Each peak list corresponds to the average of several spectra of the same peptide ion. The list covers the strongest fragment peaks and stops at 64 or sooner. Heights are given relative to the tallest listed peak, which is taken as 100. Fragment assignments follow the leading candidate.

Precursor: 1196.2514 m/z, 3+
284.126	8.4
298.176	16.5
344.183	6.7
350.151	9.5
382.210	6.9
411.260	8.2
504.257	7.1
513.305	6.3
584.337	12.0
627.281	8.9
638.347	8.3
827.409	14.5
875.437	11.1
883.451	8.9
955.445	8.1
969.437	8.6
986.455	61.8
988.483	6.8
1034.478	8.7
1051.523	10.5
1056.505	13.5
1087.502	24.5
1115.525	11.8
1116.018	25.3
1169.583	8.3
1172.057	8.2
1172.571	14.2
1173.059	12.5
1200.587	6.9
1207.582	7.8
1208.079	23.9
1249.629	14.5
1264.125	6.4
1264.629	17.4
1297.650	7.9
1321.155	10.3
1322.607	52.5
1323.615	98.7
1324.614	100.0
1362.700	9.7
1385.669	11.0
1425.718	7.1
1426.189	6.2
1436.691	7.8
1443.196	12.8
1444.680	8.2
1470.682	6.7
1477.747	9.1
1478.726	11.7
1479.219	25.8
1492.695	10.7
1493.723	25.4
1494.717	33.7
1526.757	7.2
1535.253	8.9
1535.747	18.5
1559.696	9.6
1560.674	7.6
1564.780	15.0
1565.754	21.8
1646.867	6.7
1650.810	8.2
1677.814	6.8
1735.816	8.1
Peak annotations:
986.46 → y8
1087.50 → y9 +T
1200.59 → y10 +L
1444.68 → y12 +DE
1559.70 → y13 +D
513.31 → b5
584.34 → b6 +A
1470.68 → b14
969.44 → y8-17
1172.06 → y20-17^2+
1493.72 → y26-17^2+
382.21 → b4-18
883.45 → b9-18
1565.75 → b15-18
344.18 → ELT internal
1172.57 → y20-17^2+ isotope
1173.06 → y20-17^2+ 2nd isotope
1560.67 → y13 isotope
ID: NLTALASTEPTQQDLLAFLDDELTPNNQEEQK
Confidence: 0.90
Elemental formula: C153H244N40O59; Calculated monoisotopic mass: 3585.7322 Da; Explained intensity: 26%; Cleavages seen: 8 of 31; Protein's organism: Escherichia coli

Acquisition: The sample was taken from Escherichia coli. The fragmentation method was HCD.